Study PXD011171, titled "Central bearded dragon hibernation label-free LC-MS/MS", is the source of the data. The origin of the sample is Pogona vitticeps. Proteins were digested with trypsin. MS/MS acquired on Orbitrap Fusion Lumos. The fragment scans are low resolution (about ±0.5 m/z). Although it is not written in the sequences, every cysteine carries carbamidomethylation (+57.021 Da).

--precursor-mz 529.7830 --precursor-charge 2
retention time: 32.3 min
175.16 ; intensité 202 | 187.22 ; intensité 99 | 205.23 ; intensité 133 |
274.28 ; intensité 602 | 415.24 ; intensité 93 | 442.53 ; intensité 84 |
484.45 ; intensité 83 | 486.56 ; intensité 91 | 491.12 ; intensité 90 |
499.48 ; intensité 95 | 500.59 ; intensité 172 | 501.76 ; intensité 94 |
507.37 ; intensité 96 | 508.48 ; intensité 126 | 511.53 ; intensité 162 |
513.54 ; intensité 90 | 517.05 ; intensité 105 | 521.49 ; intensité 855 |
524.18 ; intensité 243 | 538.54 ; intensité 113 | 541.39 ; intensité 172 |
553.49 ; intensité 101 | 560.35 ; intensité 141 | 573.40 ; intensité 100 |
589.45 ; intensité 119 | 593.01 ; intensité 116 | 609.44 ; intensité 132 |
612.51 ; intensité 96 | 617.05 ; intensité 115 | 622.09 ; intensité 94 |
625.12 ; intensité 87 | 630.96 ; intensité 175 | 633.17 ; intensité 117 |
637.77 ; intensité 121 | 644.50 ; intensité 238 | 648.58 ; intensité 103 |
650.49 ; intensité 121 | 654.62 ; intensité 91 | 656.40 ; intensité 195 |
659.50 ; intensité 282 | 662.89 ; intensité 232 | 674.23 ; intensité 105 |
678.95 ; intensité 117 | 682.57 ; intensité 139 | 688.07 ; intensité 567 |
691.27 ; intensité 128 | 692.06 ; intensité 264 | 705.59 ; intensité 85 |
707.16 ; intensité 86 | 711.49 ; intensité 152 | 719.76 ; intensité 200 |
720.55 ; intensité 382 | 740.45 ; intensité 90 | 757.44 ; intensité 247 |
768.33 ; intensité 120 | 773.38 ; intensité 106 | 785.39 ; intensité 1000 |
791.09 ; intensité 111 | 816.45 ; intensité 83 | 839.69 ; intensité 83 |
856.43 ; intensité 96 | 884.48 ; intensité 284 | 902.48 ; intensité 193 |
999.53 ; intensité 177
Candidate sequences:
  [+42.0106]-GSSATKGGPVR: 40%
  IEQQKEQR: 5%
Another sequence also explains some of the peaks.
Peak labels under the best match: y1 at 175.16, y2 at 274.28, b2 at 187.22, b8 at 688.07, b10 at 884.48, y8 or b9 at 785.39